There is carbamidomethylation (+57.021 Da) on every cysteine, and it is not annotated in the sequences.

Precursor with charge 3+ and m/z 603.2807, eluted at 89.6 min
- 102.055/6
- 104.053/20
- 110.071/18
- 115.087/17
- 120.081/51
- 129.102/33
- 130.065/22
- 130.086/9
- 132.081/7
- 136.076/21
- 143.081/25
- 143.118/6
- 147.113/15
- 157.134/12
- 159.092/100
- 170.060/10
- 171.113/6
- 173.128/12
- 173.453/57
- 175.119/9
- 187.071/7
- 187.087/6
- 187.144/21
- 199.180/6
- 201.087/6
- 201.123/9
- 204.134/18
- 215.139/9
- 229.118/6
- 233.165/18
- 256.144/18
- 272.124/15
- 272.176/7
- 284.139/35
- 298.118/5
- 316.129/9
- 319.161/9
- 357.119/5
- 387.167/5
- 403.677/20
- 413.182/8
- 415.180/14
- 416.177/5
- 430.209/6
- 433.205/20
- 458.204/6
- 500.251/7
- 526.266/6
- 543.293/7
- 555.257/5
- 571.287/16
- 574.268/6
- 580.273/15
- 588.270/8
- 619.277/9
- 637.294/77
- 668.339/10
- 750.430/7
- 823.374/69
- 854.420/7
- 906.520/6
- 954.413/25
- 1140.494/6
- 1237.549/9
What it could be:
* AAEWLPWMWGFNDGK: confident
Elemental formula: C87H114N20O21S
Calculated monoisotopic mass: 1806.8188 Da
Intensity explained: 70%
Bonds covered: 13 of 14
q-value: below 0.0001
Protein match: Outer membrane protein assembly factor BamA (SMUL_0310, A0AA86E1C2)
Residues the ladder does not order: none
Assignments:
* 159.092 = Imm-W
* 637.294 = y6+
* 823.374 = y7+
* 120.081 = Imm-F
* 284.139 = int PW
* 129.102 = y1-H2O+
* 954.413 = y8+
* 143.081 = b2+
* 403.677 = y7-NH3++
* 104.053 = Imm-M
* 433.205 = y4+
* 256.144 = int PW-CO
* 204.134 = y2+
* 115.087 = a2+
* 571.287 = b5+
* 580.273 = y5+
* 147.113 = y1+
* 272.124 = b3+
* 415.180 = int PWM
* 668.339 = b6+
* 619.277 = y10++
* 130.086 = y1-NH3+
* 1237.549 = y10+
* 316.129 = int EW
* 319.161 = y3+
* 854.420 = b7+
* 500.251 = int AEWL
* 543.293 = a5+
* 102.055 = Imm-E
* 458.204 = b4+
* 430.209 = a4+
* 201.087 = int AE
* 526.266 = int EWLP
* 1140.494 = y9+
* 416.177 = y4-NH3+
* 298.118 = int EW-H2O
* 387.167 = int AEW

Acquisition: Organisms in this study: Sulfurospirillum multivorans and Sulfurospirillum cavolei NBRC 109482. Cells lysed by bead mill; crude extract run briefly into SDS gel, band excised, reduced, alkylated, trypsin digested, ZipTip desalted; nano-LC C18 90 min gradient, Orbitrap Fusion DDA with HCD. The digest was prepared with trypsin. Fragmentation was carried out by HCD, with Orbitrap Fusion as the instrument.